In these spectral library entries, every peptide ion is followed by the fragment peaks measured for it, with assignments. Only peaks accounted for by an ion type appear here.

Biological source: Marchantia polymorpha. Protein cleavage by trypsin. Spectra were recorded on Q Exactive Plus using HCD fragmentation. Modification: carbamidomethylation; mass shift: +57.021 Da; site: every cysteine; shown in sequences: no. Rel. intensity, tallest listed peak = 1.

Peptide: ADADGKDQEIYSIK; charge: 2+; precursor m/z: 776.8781
(129.102, 0.72) <y1-H2O>
(130.086, 0.21) <y1-NH3>
(136.075, 0.31) <immonium Y>
(147.112, 0.60) <y1>
(159.077, 0.11) <a2>
(186.124, 0.20) <int(GK)>
(187.071, 0.38) <b2>
(242.187, 0.08) <y2-H2O>
(258.109, 0.18) <b3>
(260.198, 0.27) <y2>
(301.151, 0.08) <int(DGK)>
(347.227, 0.38) <y3>
(373.137, 0.17) <b4>
(430.158, 0.08) <b5>
(465.691, 0.14) <b9 2+>
(510.290, 0.51) <y4>
(522.239, 0.08) <b10 2+>
(558.255, 0.10) <b6>
(562.308, 0.11) <y9 2+>
(590.814, 0.49) <y10 2+>
(623.375, 0.12) <y5>
(648.325, 0.42) <y11 2+>
(673.284, 0.18) <b7>
(674.843, 0.17) <y12-H2O 2+>
(683.846, 1.00) <y12 2+>
(741.361, 0.25) <y13 2+>
(752.416, 0.11) <y6>
(767.871, 0.30) <prec-H2O 2+>
(880.478, 0.20) <y7>
(930.385, 0.27) <b9>
(995.501, 0.57) <y8>
(1025.444, 0.09) <b10-H2O>
(1043.466, 0.29) <b10>
(1180.625, 0.29) <y10>
(1206.527, 0.13) <b11>
(1275.562, 0.15) <b12-H2O>
(1293.557, 0.18) <b12>
(1295.653, 0.13) <y11>
(1388.637, 0.09) <b13-H2O>
Certainty: 99%

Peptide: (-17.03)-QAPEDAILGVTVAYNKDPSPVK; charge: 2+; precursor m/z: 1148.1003
(129.102, 0.04) <y1-H2O>
(130.086, 0.03) <y1-NH3>
(147.113, 0.07) <y1>
(342.128, 0.18) <int(PED)>
(343.234, 0.15) <y3>
(413.165, 0.22) <int(APED)>
(430.268, 0.03) <y4>
(509.312, 0.04) <y5-H2O>
(524.198, 0.37) <b5>
(526.253, 0.07) <int(PEDAI)>
(527.317, 0.78) <y5>
(577.230, 0.04) <b6-H2O>
(595.235, 1.00) <b6>
(639.337, 0.04) <int(PEDAIL)>
(642.347, 0.06) <y6>
(708.318, 0.47) <b7>
(737.896, 0.07) <y14 2+>
(770.439, 0.05) <y7>
(794.438, 0.13) <y15 2+>
(803.386, 0.03) <b8-H2O>
(821.404, 0.13) <b8>
(850.981, 0.06) <y16 2+>
(878.425, 0.16) <b9>
(884.484, 0.08) <y8>
(886.495, 0.12) <y17 2+>
(944.010, 0.03) <y18 2+>
(944.509, 0.04) <y18 2+ isotope>
(977.495, 0.07) <b10>
(1047.545, 0.13) <y9>
(1057.074, 0.10) <y20 2+>
(1118.585, 0.22) <y10>
(1139.085, 0.06) <prec-H2O 2+>
(1159.596, 0.04) <b12-H2O>
(1217.661, 0.12) <y11>
(1301.669, 0.04) <y12-NH3>
(1302.670, 0.05) <y12-NH3 isotope>
(1318.694, 0.40) <y12>
(1417.756, 0.07) <y13>
(1474.788, 0.46) <y14>
(1587.868, 0.38) <y15>
(1700.934, 0.06) <y16>
(1768.874, 0.30) <b17>
Certainty: 99%

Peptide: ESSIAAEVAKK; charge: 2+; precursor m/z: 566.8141
(102.055, 0.09) <a1>
(129.102, 0.49) <y1-H2O>
(130.086, 0.14) <y1-NH3>
(147.113, 0.30) <y1>
(189.087, 0.14) <a2>
(199.071, 0.13) <b2-H2O>
(217.082, 0.11) <b2>
(256.165, 0.07) <int(IAA)>
(275.207, 0.09) <y2>
(286.103, 0.27) <b3-H2O>
(304.114, 0.10) <b3>
(346.245, 0.13) <y3>
(358.718, 0.08) <y7 2+>
(371.193, 0.34) <int(AAEV)>
(399.186, 0.22) <b4-H2O>
(445.314, 0.17) <y4>
(458.777, 0.09) <y9 2+>
(470.223, 0.09) <b5-H2O>
(541.264, 0.07) <b6-H2O>
(557.810, 0.34) <prec-H2O 2+>
(574.354, 0.13) <y5>
(645.390, 0.51) <y6>
(716.430, 1.00) <y7>
(829.508, 0.21) <y8>
(916.548, 0.24) <y9>
Certainty: 99%

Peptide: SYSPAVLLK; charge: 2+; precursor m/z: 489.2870
(129.102, 0.09) <y1-H2O>
(130.086, 0.07) <y1-NH3>
(136.075, 0.14) <immonium Y>
(147.112, 0.17) <y1>
(157.097, 0.02) <int(SP-CO)>
(169.097, 0.03) <int(PA)>
(185.091, 0.02) <int(SP)>
(213.159, 0.04) <int(VL)>
(223.107, 1.00) <a2>
(238.117, 0.02) <int(SPA-H2O)>
(251.102, 0.27) <b2>
(256.128, 0.04) <int(SPA)>
(260.196, 0.05) <y2>
(268.164, 0.08) <int(PAV)>
(320.722, 0.16) <y6 2+>
(338.132, 0.05) <b3>
(355.196, 0.05) <int(SPAV)>
(355.234, 0.06) <y7-H2O 2+>
(364.239, 0.04) <y7 2+>
(373.280, 0.07) <y3>
(381.247, 0.06) <int(PAVL)>
(472.347, 0.05) <y4>
(494.333, 0.04) <int(PAVLL)>
(543.385, 0.05) <y5>
(640.437, 0.24) <y6>
(727.469, 0.37) <y7>
Certainty: 99%